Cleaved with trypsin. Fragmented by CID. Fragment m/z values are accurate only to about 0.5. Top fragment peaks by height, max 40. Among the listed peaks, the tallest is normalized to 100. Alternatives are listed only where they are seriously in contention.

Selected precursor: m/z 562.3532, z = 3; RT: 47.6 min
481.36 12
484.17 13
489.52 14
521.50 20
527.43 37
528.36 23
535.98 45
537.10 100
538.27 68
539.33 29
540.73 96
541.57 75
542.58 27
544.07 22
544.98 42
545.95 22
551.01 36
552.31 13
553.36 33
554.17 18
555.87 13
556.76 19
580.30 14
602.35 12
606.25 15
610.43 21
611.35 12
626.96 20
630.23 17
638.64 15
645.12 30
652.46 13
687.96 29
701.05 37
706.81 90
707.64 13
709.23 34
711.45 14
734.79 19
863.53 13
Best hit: no peptide assigned
Observed mass: 1684.038 Da